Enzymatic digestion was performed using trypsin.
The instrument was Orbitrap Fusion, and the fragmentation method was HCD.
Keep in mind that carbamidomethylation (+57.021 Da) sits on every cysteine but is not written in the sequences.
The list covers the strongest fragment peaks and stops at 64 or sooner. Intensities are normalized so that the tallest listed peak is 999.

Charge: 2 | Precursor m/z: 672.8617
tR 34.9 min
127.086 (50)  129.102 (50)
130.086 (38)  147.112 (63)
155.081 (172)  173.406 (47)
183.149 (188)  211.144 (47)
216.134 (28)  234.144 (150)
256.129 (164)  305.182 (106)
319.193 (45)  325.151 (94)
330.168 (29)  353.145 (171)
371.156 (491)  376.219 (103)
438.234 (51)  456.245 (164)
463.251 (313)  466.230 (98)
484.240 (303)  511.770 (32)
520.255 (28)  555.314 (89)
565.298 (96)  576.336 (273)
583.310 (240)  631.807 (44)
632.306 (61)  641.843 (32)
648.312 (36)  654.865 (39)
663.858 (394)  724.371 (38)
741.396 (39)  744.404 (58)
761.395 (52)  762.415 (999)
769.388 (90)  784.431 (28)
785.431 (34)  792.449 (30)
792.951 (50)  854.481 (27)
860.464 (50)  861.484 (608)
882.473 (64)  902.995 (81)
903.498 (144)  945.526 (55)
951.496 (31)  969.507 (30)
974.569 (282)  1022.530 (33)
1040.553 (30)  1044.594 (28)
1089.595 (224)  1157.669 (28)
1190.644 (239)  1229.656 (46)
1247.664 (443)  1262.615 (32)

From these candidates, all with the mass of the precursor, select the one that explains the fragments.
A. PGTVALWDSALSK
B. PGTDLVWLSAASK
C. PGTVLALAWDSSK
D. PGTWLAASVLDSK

Final answer: B, PGTDLVWLSAASK.

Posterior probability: 99%
Ion assignments:
127.09: a(2)
129.10: y(1)-H2O
130.09: y(1)-NH3
147.11: y(1)
155.08: b(2)
216.13: y(2)-H2O
234.14: y(2)
256.13: b(3)
305.18: y(3)
330.17: internal-TDL
353.15: b(4)-H2O
371.16: b(4)
376.22: y(4)
456.25: a(5)
463.25: y(5)
466.23: b(5)-H2O
484.24: b(5)
555.31: a(6)
565.30: b(6)-H2O
576.34: y(6)
583.31: b(6)
663.86: parent-H2O++
741.40: a(7)
744.40: y(7)-H2O
762.42: y(7)
769.39: b(7)
854.48: a(8)
861.48: y(8)
882.47: b(8)
951.50: b(9)-H2O
969.51: b(9)
974.57: y(9)
1022.53: b(10)-H2O
1089.60: y(10)
1190.64: y(11)
1229.66: y(12)-H2O
1247.66: y(12)